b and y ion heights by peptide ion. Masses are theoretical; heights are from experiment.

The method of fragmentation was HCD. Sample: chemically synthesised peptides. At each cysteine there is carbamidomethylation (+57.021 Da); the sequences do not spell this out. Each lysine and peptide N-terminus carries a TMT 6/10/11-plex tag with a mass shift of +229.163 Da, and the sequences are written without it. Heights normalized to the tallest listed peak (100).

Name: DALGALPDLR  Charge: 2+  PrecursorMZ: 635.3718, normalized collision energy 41
m_z=175.119, I=27, ann=y1; m_z=288.203, I=100, ann=y2; m_z=345.197, I=20, ann=b1; m_z=416.234, I=17, ann=b2; m_z=500.283, I=3, ann=y4; m_z=529.318, I=11, ann=b3; m_z=586.340, I=25, ann=b4; m_z=613.367, I=2, ann=y5; m_z=657.377, I=37, ann=b5; m_z=741.425, I=4, ann=y7
m_z=770.461, I=13, ann=b6; m_z=854.509, I=3, ann=y8; m_z=925.547, I=10, ann=y9; m_z=982.541, I=8, ann=b8

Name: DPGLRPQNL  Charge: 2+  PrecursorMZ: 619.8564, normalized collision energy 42
m_z=132.102, I=1, ann=y1; m_z=246.145, I=2, ann=y2; m_z=345.197, I=100, ann=b1; m_z=374.203, I=2, ann=y3; m_z=384.732, I=7, ann=b5²⁺; m_z=442.250, I=2, ann=b2; m_z=471.256, I=13, ann=y4; m_z=497.288, I=2, ann=b7²⁺; m_z=499.271, I=21, ann=b3; m_z=554.309, I=3, ann=b8²⁺
m_z=612.355, I=13, ann=b4; m_z=627.357, I=2, ann=y5; m_z=740.441, I=1, ann=y6; m_z=797.463, I=3, ann=y7; m_z=894.516, I=93, ann=y8

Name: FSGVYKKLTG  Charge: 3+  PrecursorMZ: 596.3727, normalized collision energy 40
m_z=377.239, I=94, ann=b1; m_z=464.271, I=40, ann=b2; m_z=502.847, I=9, ann=y5²⁺; m_z=521.292, I=46, ann=b3; m_z=570.845, I=29, ann=b6²⁺; m_z=584.379, I=32, ann=y6²⁺; m_z=620.361, I=76, ann=b4; m_z=633.913, I=17, ann=y7²⁺; m_z=647.429, I=48, ann=y4; m_z=662.424, I=45, ann=y8²⁺
m_z=705.940, I=100, ann=y9²⁺; m_z=783.424, I=31, ann=b5; m_z=1004.687, I=9, ann=y5; m_z=1167.750, I=16, ann=y6

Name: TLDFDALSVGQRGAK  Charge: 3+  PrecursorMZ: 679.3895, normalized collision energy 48
m_z=330.721, I=4, ann=y4²⁺; m_z=331.218, I=60, ann=b1; m_z=376.276, I=50, ann=y1; m_z=423.261, I=6, ann=y6²⁺; m_z=444.302, I=22, ann=b2; m_z=447.313, I=16, ann=y2; m_z=472.796, I=3, ann=y7²⁺; m_z=504.334, I=56, ann=y3; m_z=516.312, I=4, ann=y8²⁺; m_z=559.329, I=100, ann=b3
m_z=572.854, I=3, ann=y9²⁺; m_z=608.372, I=16, ann=y10²⁺; m_z=706.397, I=13, ann=b4; m_z=821.424, I=95, ann=b5; m_z=845.515, I=5, ann=y6; m_z=892.461, I=31, ann=b6; m_z=944.584, I=3, ann=y7; m_z=1005.545, I=6, ann=b7; m_z=1031.616, I=7, ann=y8; m_z=1092.578, I=4, ann=b8
m_z=1144.700, I=3, ann=y9; m_z=1215.737, I=3, ann=y10